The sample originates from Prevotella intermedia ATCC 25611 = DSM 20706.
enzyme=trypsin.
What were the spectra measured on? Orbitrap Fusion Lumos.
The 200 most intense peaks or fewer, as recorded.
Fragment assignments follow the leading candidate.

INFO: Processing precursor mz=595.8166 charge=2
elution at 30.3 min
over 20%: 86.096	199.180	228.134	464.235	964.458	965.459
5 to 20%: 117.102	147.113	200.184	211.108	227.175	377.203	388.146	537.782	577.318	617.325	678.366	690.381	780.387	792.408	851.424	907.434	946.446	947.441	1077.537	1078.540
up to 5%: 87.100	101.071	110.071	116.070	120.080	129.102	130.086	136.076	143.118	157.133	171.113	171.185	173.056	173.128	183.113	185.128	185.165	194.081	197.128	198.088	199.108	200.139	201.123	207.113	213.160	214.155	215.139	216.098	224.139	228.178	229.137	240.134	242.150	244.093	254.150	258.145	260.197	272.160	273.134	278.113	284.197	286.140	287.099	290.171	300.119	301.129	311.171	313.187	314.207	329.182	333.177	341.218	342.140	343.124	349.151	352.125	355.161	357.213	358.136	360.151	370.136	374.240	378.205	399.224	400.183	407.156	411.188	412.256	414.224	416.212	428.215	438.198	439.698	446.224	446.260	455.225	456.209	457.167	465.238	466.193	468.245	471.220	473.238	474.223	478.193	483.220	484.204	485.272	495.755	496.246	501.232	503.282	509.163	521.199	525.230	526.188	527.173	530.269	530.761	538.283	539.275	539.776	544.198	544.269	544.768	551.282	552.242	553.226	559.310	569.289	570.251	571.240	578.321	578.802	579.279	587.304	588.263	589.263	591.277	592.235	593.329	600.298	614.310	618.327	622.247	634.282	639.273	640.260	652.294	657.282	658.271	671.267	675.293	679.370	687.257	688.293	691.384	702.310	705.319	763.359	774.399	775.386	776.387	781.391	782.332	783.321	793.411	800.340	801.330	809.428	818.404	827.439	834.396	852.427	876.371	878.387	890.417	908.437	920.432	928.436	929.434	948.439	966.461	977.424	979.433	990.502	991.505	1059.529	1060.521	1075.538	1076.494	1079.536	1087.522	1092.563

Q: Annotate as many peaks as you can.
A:
m/z 147.11: y1 +K
m/z 290.17: y2 +E[Methyl]
m/z 377.20: y3 +S
m/z 464.24: y4 +S
m/z 577.32: y5 +I
m/z 678.37: y6 +T
m/z 792.41: y7 +N
m/z 907.43: y8 +D
m/z 964.46: y9 +G
m/z 1077.54: y10 +I
m/z 539.28: y10(2+)
m/z 227.18: b2 +LI
m/z 284.20: b3 +G
m/z 399.22: b4 +D
m/z 614.31: b6 +NT
m/z 129.10: y1-H2O
m/z 130.09: y1-NH3
m/z 272.16: y2-H2O
m/z 446.22: y4-H2O
m/z 559.31: y5-H2O
m/z 774.40: y7-H2O
m/z 775.39: y7-NH3
m/z 890.42: y8-NH3
m/z 946.45: y9-H2O
m/z 474.22: y9-NH3(2+)
m/z 1059.53: y10-H2O
m/z 1060.52: y10-NH3
m/z 530.27: y10-H2O(2+)
m/z 530.76: y10-NH3(2+)
m/z 199.18: a2
m/z 587.30: precursor-NH3(2+)
m/z 143.12: internal IG-CO
m/z 171.11: internal IG
m/z 173.06: internal GD
m/z 173.13: internal IS-CO
m/z 183.11: internal IS-H2O
m/z 197.13: internal TI-H2O
m/z 198.09: internal NT-H2O
m/z 201.12: internal IS
m/z 215.14: internal TI
m/z 216.10: internal NT
m/z 286.14: internal IGD
m/z 287.10: internal GDN
m/z 311.17: internal NTI-H2O
m/z 329.18: internal NTI
m/z 388.15: internal GDNT
m/z 400.18: internal IGDN
m/z 416.21: internal NTIS
m/z 86.10: immonium L/I
m/z 87.10: immonium L/I 13C
m/z 200.18: a2 13C
m/z 228.18: b2 13C
m/z 378.21: y3 13C
m/z 465.24: y4 13C
m/z 539.78: y10(2+) 13C
m/z 578.32: y5 13C
m/z 679.37: y6 13C
m/z 776.39: y7-NH3 13C
m/z 793.41: y7 13C
m/z 908.44: y8 13C
m/z 947.44: y9-H2O 13C
m/z 948.44: y9-H2O 13C2
m/z 965.46: y9 13C
m/z 966.46: y9 13C2
m/z 1078.54: y10 13C
m/z 1079.54: y10 13C2

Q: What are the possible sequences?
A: LIGDNTISSE[Methyl]K [fairly high, 90%]

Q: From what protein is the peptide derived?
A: 50S ribosomal protein L7/L12 (CUB97_02415, A0A2M8MB88), residues 122 to 132 (not unique: other genes encoding it, 2).

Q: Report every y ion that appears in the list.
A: y1, y2, y3, y4, y5, y6, y7, y8, y9 and y10.

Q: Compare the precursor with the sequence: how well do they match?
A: The calculated value is m/z 595.8168, and the resulting error is -0.3 ppm.